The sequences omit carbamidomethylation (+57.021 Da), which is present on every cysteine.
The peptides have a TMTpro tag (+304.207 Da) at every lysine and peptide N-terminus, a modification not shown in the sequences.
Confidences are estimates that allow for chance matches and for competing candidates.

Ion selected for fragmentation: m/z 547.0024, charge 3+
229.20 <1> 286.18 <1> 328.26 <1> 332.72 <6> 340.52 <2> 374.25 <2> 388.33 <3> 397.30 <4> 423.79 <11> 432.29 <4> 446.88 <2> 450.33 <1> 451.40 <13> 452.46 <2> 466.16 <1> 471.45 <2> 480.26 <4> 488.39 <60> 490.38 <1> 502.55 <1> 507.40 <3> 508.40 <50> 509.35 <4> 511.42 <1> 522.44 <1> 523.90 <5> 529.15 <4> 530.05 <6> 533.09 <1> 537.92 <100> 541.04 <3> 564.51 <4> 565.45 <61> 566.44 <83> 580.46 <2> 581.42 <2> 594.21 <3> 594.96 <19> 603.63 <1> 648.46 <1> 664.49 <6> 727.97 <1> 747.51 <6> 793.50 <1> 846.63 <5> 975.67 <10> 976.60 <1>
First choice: ETIVVEVGGK
Certainty: 0.65
Next best: ETLVVEVGGK (0.35)
Mass alone cannot separate the I and L versions.
Assignments, taking the likeliest candidate:
537.92  b7++
566.44  b8++
565.45  y3
488.39  b6++
508.40  y2
451.40  y1
423.79  b5++
975.67  b6
332.72  y4++
664.49  y4
747.51  b4
846.63  b5
509.35  y2 isotope
397.30  y5++
388.33  y5-H2O++
541.04  p-H2O+++
507.40  a2
446.88  y6++
452.46  y1 isotope
976.60  b6 isotope
793.50  y5

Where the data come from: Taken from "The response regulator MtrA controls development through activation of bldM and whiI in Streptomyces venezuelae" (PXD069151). Taxon: Streptomyces venezuelae. The study asks how the response regulator MtrA controls development in Streptomyces venezuelae, whose deletion mutant is bald on R2YE but sporulates on MYM agar. Wild-type and mtrA deletion strains were grown on MYM or R2YE (without glucose) agar and compared by TMT-multiplexed proteomics. The sample: strain: NRRL B-65442; material: mycelium from agar colonies; time: 5 days; mixed channels: wild type and mtrA deletion, each on MYM agar and R2YE agar; genome: NZ_CP018074.1. Peptides were generated by digestion with trypsin. Instrument used: Orbitrap Eclipse. Fragmentation used: CID. Fragments were measured at unit resolution, so match them within 0.5 m/z.